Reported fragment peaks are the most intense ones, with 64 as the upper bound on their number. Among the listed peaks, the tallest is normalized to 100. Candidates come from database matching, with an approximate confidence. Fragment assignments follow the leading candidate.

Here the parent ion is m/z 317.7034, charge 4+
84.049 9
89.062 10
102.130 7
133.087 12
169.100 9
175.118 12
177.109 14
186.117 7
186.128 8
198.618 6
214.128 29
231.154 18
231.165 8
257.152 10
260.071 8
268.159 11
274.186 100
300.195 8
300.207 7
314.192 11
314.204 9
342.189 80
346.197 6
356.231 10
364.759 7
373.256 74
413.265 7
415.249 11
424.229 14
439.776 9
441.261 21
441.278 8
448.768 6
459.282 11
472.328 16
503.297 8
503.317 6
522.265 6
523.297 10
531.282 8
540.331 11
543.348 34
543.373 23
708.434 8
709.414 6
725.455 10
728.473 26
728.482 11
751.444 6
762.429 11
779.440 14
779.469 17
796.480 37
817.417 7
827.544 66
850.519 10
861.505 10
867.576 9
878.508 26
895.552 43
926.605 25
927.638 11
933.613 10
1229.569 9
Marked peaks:
  274.186 y2+
  342.189 b3+
  373.256 y3+
  827.544 y7+
  895.552 b8+
  796.480 b7+
  214.128 b2+
  878.508 b8-NH3+
  926.605 y8+
  441.261 b4+
  472.328 y4+
  424.229 b4-NH3+
  779.440 b7-NH3+
  175.118 y1+
  540.331 b5+
  314.192 a3+
  728.482 y6+
  523.297 b5-NH3+
  725.455 b6+
  356.231 y3-NH3+
  413.265 a4+
Sequence: RGQVVK[Carbamidomethyl]AVVVR
Confidence: 90%
Modified residues: carbamidomethylation on K6
Chemical formula: C55H102N20O14
Error: -3.1 ppm
Matched intensity: 59%
Measured neutral mass: 1266.784 Da
Residues the ladder does not order: R1-G2

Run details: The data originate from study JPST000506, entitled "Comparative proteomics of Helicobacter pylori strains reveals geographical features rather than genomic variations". Conditions of this sample: organism: Helicobacter pylori. Cleavage enzyme: trypsin.